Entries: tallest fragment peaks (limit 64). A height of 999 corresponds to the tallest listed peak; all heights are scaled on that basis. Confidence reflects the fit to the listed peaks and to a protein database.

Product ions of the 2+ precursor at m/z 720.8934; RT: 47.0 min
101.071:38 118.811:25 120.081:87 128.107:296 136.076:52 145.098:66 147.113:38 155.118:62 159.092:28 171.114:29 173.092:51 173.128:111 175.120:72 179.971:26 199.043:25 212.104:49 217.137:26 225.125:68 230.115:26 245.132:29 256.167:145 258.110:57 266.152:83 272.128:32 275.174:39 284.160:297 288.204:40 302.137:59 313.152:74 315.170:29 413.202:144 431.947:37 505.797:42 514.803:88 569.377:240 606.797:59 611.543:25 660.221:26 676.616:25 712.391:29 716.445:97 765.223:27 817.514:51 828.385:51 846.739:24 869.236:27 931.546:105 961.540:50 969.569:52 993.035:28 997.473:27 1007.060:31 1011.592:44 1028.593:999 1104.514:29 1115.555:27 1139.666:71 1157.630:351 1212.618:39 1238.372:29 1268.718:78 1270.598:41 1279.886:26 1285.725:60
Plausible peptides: {"(ac)-IQEPNTFPAILR": "high"}
Mods: acetylation on the N-terminus
Molecular formula: C66H105N17O19
Precursor mass error: -3.5 ppm
Protein match: N-acetylglucosamine-6-sulfatase (GNS, P15586)
Organism: Homo sapiens
Order taken from the database: I1-Q2, N5-T6, P8-I10
Ion assignments:
101.071 38 Q immonium
118.811 25 none
120.081 87 F immonium
128.107 296 a1
136.076 52 none
145.098 66 none
147.113 38 none
155.118 62 none
159.092 28 none
171.114 29 none
173.092 51 none
173.128 111 none
175.120 72 y1
179.971 26 none
199.043 25 none
212.104 49 internal PN
217.137 26 none
225.125 68 none
230.115 26 internal QE-CO
245.132 29 none
256.167 145 a2
258.110 57 internal QE
266.152 83 b2-H2O
272.128 32 none
275.174 39 none
284.160 297 b2
288.204 40 y2
302.137 59 none
313.152 74 internal PNT
315.170 29 none
413.202 144 b3
431.947 37 none
505.797 42 y9-H2O++
514.803 88 y9++
569.377 240 y5
606.797 59 none
611.543 25 none
660.221 26 none
676.616 25 none
712.391 29 precursor-NH3++
716.445 97 y6
765.223 27 none
817.514 51 none
828.385 51 none
846.739 24 none
869.236 27 none
931.546 105 y8
961.540 50 none
969.569 52 none
993.035 28 none
997.473 27 none
1007.060 31 none
1011.592 44 none
1028.593 999 y9
1104.514 29 none
1115.555 27 none
1139.666 71 none
1157.630 351 y10
1212.618 39 none
1238.372 29 none
1268.718 78 none
1270.598 41 none
1279.886 26 none
1285.725 60 none

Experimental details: Species: Homo sapiens. Proteolytic enzyme: trypsin. Fragmentation type: HCD.